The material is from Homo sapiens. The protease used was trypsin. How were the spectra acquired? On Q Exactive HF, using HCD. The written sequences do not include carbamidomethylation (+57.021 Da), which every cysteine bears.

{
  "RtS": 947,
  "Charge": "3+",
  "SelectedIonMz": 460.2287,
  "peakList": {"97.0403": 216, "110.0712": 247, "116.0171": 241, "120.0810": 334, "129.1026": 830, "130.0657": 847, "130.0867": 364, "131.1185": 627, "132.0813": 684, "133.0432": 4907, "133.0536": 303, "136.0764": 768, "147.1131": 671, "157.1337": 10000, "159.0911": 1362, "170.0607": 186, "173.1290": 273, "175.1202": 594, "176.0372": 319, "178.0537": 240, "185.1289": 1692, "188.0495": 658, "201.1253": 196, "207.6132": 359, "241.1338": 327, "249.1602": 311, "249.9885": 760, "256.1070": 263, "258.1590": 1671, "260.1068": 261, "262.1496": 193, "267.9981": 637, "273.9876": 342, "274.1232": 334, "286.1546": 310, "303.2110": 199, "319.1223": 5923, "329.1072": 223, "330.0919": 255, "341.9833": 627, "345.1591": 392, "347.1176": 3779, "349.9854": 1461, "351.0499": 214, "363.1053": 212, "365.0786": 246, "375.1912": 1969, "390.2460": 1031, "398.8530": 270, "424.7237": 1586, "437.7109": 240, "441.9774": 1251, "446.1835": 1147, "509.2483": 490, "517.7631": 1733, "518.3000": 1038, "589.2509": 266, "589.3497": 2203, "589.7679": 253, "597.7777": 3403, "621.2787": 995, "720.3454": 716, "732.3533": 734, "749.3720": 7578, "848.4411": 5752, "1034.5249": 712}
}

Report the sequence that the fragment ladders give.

Converting the precursor at m/z 460.2287 (3+) to neutral mass gives 1377.664 Da.

y ladder, starting at 19.018 for water plus a proton, read from the C-terminus:
y1 147.1131: +128.0953 = K
y2 303.2110: +156.0979 = R
y3 390.2460: +87.0350 = S
y4 518.3000: +128.0540 = Q
y5 589.3497: +71.0497 = A
y6 749.3720: +160.0223 = C(+57.02)
y7 848.4411: +99.0691 = V
y8 1034.5249: +186.0838 = W
From the final y ion to the whole peptide (MH+): 344.15 = a gap, not read here

b-ion ladder, read starting at the N-terminus, from a single proton (1.007):
b2 185.1289: +184.1216 = a gap that fits A + L/I (order open)
b3 345.1591: +160.0302 = C(+57.02)

Result: <gap 184.1216>CWVCAQSRK, incomplete where a mass is shown.

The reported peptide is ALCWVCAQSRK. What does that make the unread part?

Gap 184.1216 -> AL (184.121)
The peptide's calculated mass is 1377.665 Da.

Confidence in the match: high, 99%
Fragment matches:
  157.1337 a2
  749.3720 y6
  319.1223 internal CW-CO
  848.4411 y7
  133.0432 imm. C(cam)
  347.1176 internal CW
  597.7777 y9++
  589.3497 y5
  375.1912 y6++
  517.7631 y8++
  185.1289 b2
  258.1590 internal WV-CO
  424.7237 y7++
  159.0911 imm. W
  446.1835 internal CWV
  518.3000 y4
  390.2460 y3
  129.1026 y1-H2O
  732.3533 y6-NH3
  1034.5249 y8
  147.1131 y1
  509.2483 y8-NH3++
  345.1591 b3
  130.0867 y1-NH3
  274.1232 internal LC
  286.1546 internal WV
  398.8530 y9+++
  260.1068 internal VC
  303.2110 y2